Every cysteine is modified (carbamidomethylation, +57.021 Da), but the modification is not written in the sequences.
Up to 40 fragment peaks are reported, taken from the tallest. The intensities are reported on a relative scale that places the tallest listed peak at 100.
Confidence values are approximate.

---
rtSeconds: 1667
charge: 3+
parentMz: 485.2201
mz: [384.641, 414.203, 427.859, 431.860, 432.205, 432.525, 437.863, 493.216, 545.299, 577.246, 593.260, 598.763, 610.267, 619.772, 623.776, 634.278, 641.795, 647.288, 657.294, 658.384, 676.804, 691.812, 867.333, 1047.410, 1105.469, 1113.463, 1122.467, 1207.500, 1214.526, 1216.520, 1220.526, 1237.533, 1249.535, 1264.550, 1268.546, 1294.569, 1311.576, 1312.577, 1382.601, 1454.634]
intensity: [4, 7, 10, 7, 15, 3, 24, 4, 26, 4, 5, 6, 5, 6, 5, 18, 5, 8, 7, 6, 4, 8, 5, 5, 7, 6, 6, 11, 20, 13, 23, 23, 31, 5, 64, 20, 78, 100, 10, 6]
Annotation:
545.299	y4
658.384	y5
1113.463	y9
1214.526	y10
1311.576	y11
437.863	y11(3+)
1382.601	y12
691.812	y12(2+)
414.203	y3-18
598.763	y10-18(2+)
1294.569	y11-17
647.288	y11-18(2+)
1312.577	y11 M+1
Leading candidate: AAPTEVSSILEQR, carrying an iron(III) ion in place of three protons (+52.911 Da) at an undetermined site
Confidence in the match: very likely
Alternatives: n/a
Species: Periconia digitata; Neutral mass: 1452.638 Da

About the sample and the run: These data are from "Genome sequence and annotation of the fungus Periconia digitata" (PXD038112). The sample originates from Periconia digitata. Experimental condition: strain: Y3 (CNCM I-4278); material: mycelium. The digest was prepared with trypsin. Instrument used: timsTOF Pro.